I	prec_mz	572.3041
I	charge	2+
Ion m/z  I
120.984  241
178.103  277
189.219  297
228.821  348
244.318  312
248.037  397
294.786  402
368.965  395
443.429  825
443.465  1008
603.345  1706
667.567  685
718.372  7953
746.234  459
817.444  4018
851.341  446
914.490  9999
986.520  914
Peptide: ASAPVDTVVER (0.90)
Modified residues: none
Chemical formula: C48H82N14O18
Calculated monoisotopic mass: 1142.5932 Da
Precursor error: +0.4 ppm
Cleavages seen: 4 of 10
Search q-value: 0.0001
Residues the ladder does not order: A1-A3, T7-R11
Fragment matches: 914.490 is y8 | 718.372 is y6 | 817.444 is y7 | 603.345 is y5

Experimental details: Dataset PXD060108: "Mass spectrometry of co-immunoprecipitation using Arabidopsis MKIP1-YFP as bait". The sample was sourced from Arabidopsis thaliana. Recorded for this sample: strain: Col-0; extract: anti-YFP co-immunoprecipitate. Proteins were subjected to digestion with trypsin. The mass spectrometer was Q Exactive. The software merged each recognised isotope cluster into one peak at charge 1.